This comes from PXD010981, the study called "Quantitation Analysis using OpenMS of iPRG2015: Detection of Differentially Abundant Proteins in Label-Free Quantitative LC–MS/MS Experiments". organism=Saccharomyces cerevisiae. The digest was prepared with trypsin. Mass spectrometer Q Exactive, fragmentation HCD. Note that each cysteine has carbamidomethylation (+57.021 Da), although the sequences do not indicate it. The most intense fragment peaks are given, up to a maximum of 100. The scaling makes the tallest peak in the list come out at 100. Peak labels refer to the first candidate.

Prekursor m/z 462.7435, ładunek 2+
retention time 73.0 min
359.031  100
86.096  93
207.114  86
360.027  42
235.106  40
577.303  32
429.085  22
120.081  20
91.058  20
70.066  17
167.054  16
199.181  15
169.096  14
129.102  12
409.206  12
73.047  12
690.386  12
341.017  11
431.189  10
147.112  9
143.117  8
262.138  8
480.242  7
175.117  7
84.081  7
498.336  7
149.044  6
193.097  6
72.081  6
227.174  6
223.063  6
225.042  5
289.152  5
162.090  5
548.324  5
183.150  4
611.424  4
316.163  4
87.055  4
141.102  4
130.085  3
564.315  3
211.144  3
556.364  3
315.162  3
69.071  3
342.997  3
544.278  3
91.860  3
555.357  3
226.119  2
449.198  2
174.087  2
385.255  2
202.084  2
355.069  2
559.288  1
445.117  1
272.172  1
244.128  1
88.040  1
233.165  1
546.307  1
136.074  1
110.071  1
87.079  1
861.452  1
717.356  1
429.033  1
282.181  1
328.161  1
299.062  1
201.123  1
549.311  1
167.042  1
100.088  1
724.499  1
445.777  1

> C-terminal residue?
Lysine [K].

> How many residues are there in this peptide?
The peptide is 8 residues long.

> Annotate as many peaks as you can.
{"147.112": "y1 +K", "262.138": "y2 +D", "409.206": "y3 +F", "480.242": "y4 +A", "577.303": "y5 +P", "289.152": "y5^2+", "690.386": "y6 +L", "235.106": "b2 +SF", "129.102": "y1-18", "130.085": "y1-17", "244.128": "y2-18", "559.288": "y5-18", "207.114": "a2", "141.102": "internal PA-28", "169.096": "internal PA", "183.150": "internal LP-28", "211.144": "internal LP", "282.181": "internal LPA", "316.163": "internal PAF", "431.189": "internal PAFD", "70.066": "imm. P", "84.081": "imm. K-17", "86.096": "imm. L/I", "88.040": "imm. D", "120.081": "imm. F"}

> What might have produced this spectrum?
SFLPAFDK (prob. 99%)

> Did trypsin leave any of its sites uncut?
None.

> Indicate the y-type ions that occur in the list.
y1, y2, y3, y4, y5 and y6.